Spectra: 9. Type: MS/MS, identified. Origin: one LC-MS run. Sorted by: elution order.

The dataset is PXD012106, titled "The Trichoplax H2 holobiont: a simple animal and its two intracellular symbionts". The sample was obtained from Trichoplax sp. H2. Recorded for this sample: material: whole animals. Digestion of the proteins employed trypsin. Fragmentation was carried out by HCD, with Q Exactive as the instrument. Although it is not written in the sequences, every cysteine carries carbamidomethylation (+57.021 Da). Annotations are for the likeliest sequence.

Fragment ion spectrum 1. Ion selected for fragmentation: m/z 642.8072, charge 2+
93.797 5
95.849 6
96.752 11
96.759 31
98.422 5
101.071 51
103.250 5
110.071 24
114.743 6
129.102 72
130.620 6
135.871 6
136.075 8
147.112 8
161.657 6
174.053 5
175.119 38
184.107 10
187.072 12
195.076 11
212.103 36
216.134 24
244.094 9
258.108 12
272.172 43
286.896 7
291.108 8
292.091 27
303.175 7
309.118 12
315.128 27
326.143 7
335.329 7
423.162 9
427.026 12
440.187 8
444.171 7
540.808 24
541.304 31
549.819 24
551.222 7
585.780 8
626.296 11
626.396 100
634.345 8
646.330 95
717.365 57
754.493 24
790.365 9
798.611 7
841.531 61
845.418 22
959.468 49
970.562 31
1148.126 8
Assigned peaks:
175.119  y1 +R
272.172  y2 +P
646.330  y5 +PYN
717.365  y6 +A
845.418  y7 +Q
959.468  y8 +N
585.780  y10^2 +PN
212.103  b2 +NP
326.143  b3 +N
440.187  b4 +N
195.076  b2-17
309.118  b3-17
423.162  b4-17
551.222  b5-17
184.107  a2
101.071  imm. Q
136.075  imm. Y
Plausible peptides:
1. NPNNQAPYNPR: 99%
Formula: C54H81N19O18 | Protein: Uncharacterized protein (TRIADDRAFT_62096, B3SCU1) | Position in protein: 148-158 | Order taken from the database: P7-N9
Likely interfering peptide: ADQESKPILQR/2 at m/z 642.85, with b2 187.072, y2 303.175, b3 315.128, b4 444.171, y5 626.396, y6 754.493, y8 970.562

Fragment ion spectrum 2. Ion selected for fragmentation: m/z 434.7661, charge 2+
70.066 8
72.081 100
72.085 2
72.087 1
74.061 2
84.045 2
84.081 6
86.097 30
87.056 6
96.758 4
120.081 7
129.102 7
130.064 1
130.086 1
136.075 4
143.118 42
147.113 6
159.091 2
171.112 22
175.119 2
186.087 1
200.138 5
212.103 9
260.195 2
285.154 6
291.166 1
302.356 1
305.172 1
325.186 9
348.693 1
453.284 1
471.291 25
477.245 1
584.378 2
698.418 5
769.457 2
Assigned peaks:
147.113  y1 +K
260.195  y2 +I
471.291  y4 +PN
584.378  y5 +L
698.418  y6 +N
769.457  y7 +A
171.112  b2 +VA
285.154  b3 +N
129.102  y1-18
130.086  y1-17
453.284  y4-18
143.118  a2
186.087  AN internal
212.103  PN internal
325.186  NLP internal
70.066  imm. P
72.081  imm. V
84.081  imm. K-17
86.097  imm. L/I
87.056  imm. N
Plausible peptides:
1. VANLPNIK: 99%
Formula: C39H69N11O11 | Protein: glutathione transferase (TRIADDRAFT_30702, B3S7H9) | Position in protein: 157-164 | Order taken from the database: P5-N6

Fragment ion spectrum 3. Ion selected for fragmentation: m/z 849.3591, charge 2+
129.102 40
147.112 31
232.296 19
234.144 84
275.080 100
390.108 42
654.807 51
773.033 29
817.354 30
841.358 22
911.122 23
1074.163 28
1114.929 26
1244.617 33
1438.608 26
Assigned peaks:
147.112  y1 +K
234.144  y2 +S
654.807  y11^2
275.080  b2 +NC
390.108  b3 +D
129.102  y1-18
817.354  precursor-64^2
Plausible peptides:
1. NCDPTGHLCM(+15.99)YVSK: 90%
Formula: C69H108N20O24S3 | Protein: Tr-type G domain-containing protein (TRIADDRAFT_37398, B3RSP1) | Position in protein: 357-370 | Order taken from the database: N1-C2, P4-V12

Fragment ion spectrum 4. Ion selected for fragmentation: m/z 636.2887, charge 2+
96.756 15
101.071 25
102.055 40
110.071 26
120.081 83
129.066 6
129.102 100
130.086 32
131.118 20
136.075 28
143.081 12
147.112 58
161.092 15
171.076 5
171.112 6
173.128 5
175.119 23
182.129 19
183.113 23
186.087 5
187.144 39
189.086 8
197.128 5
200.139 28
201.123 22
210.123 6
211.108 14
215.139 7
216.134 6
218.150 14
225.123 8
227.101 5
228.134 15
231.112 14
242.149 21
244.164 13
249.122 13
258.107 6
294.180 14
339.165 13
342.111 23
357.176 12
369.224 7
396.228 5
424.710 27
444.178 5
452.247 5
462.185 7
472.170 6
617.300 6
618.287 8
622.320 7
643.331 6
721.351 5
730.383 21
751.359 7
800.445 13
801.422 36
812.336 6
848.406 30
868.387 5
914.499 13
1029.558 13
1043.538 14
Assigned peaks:
147.112  y1 +K
244.164  y2 +P
868.387  y7
189.086  b2 +TS
129.102  y1-18
130.086  y1-17
171.076  b2-18
258.107  b3-18
161.092  a2
120.081  imm. F
Plausible peptides:
1. TSSGAM(+15.99)FWSGPK: 90%
Formula: C56H82N14O18S | Protein: E1 ubiquitin-activating enzyme (TRIADDRAFT_25768, B3RWM5) | Position in protein: 692-703 | Order taken from the database: T1-S2, S3-A5, M6-G10

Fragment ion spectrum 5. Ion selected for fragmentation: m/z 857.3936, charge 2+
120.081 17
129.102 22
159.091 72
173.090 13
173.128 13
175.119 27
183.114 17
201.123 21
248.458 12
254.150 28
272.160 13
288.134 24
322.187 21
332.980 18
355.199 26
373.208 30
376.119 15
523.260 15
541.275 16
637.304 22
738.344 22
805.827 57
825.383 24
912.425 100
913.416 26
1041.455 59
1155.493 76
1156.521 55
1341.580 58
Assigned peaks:
175.119  y1 +R
322.187  y2 +F
523.260  y4 +SN
637.304  y5 +N
825.383  y7 +ST
1041.455  y9 +ES
1155.493  y10 +N
1341.580  y11 +W
201.123  b2 +LS
272.160  b3 +A
373.208  b4 +T
183.114  b2-18
254.150  b3-18
355.199  b4-18
541.275  b5-18
173.128  a2
173.090  AT internal
288.134  TW internal
120.081  imm. F
159.091  imm. W
Plausible peptides:
1. LSATWNESSTNSNFR: 99%
Formula: C72H108N22O27 | Protein: Uncharacterized protein (TRIADDRAFT_51891, B3RL62) | Position in protein: 162-176 | Order taken from the database: L1-S2, E7-S8, S9-T10, S12-N13

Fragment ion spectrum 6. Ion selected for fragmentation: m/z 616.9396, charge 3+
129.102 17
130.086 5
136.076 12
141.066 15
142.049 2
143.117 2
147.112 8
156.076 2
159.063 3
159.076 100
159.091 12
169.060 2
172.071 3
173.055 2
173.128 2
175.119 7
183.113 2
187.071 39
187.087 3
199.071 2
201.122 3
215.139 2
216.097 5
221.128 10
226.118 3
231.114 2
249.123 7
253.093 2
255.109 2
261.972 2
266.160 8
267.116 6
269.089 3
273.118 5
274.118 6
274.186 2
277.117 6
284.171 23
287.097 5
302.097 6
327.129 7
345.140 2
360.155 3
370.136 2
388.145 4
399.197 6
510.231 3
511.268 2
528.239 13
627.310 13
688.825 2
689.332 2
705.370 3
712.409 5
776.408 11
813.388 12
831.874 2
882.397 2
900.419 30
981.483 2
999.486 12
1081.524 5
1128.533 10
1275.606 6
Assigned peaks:
147.112  y1 +K
284.171  y2 +H
399.197  y3 +D
528.239  y4 +E
627.310  y5 +V
813.388  y6 +W
900.419  y7 +S
999.486  y8 +V
1128.533  y9 +E
1275.606  y10 +F
688.825  y11^2 +T
831.874  y14^2 +DGN
187.071  b2 +DA
302.097  b3 +D
129.102  y1-18
130.086  y1-17
266.160  y2-18
510.231  y4-18
981.483  y8-18
169.060  b2-18
159.076  a2
172.071  GN internal
173.055  DG internal
216.097  NT internal
221.128  TF-28 internal
231.114  TF-18 internal
249.123  TF internal
253.093  DH internal
255.109  GNT-18 internal
273.118  GNT internal
274.118  SW internal
277.117  FE internal
287.097  DGN internal
388.145  DGNT internal
159.091  imm. W
689.332  y11^2 13C
Plausible peptides:
1. DADGNTFEVSWVEDHK: 99%
Formula: C80H113N21O30 | Protein: EGF-like domain-containing protein (TRIADDRAFT_64387, B3SC77) | Position in protein: 90-105 | Order taken from the database: D1-A2, G4-N5

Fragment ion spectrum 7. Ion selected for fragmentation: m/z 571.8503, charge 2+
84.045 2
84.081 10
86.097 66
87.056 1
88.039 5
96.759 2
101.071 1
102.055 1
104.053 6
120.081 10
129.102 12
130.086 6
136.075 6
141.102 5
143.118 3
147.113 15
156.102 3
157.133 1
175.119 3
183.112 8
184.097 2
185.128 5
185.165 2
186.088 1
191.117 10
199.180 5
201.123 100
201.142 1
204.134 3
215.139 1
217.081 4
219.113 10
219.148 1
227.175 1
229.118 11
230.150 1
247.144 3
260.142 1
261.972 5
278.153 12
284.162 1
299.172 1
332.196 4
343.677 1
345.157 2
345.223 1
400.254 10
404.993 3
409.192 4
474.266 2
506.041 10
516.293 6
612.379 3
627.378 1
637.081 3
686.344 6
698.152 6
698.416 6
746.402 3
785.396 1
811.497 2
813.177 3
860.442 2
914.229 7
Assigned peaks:
147.113  y1 +K
204.134  y2 +G
400.254  y4 +PV
627.378  y6 +NI
698.416  y7 +A
811.497  y8 +L
219.113  b2 +AF
332.196  b3 +L
129.102  y1-18
130.086  y1-17
191.117  a2
299.172  LAN internal
84.081  imm. K-17
86.097  imm. L/I
87.056  imm. N
120.081  imm. F
Plausible peptides:
1. AFLLANIPVGK: 99%
Formula: C55H91N13O13 | Protein: Nucleolar protein 56 (TRIADDRAFT_28215, B3S2U4) | Position in protein: 76-86 | Order taken from the database: A1-F2, N6-I7, P8-V9

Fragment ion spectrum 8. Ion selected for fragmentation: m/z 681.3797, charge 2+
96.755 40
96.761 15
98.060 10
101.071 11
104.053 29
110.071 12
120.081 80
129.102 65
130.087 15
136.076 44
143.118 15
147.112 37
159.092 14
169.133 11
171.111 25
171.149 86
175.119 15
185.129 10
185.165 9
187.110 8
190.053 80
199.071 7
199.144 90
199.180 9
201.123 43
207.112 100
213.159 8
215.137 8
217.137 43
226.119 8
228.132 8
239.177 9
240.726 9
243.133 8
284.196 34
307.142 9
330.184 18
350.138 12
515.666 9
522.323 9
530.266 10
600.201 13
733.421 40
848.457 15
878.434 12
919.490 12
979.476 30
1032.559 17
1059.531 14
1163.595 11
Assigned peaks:
147.112  y1 +K
733.421  y7
848.457  y8 +D
919.490  y9 +A
1032.559  y10 +L
1163.595  y11 +M
199.144  b2 +VV
330.184  b3 +M
129.102  y1-18
130.087  y1-17
171.149  a2
104.053  imm. M
120.081  imm. F
Plausible peptides:
1. VVMLADPVAAFTK: 99%
Formula: C63H104N14O17S | Protein: Peroxiredoxin-5 (TRIADDRAFT_49711, B3RLY4) | Position in protein: 94-106 | Order taken from the database: P7-T12

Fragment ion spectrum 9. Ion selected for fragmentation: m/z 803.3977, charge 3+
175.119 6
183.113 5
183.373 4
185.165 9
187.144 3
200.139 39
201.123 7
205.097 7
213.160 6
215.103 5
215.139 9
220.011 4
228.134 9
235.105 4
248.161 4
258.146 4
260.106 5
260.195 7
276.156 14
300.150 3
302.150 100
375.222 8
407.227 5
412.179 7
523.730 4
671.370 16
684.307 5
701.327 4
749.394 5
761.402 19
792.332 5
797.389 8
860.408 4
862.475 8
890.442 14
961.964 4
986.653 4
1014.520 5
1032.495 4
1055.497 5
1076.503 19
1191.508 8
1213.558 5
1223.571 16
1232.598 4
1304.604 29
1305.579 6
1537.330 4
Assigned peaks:
276.156  y2 +EK
375.222  y3 +V
761.402  y7
890.442  y8 +E
1076.503  y10 +DA
1223.571  y11 +F
213.160  b2 +VL
701.327  b6
258.146  y2-18
684.307  b6-17
185.165  a2
797.389  precursor-18^3
Plausible peptides:
1. VLDNMQIGNSLFDAEGSEIVEK: 90%
Formula: C103H166N26O38S | Protein: Phosphoglycerate kinase (TRIADDRAFT_63295, B3RX85) | Position in protein: 244-265 | Order taken from the database: V1-L2, D3-Q6, I7-L11, D13-A14, G16-I19, E21-K22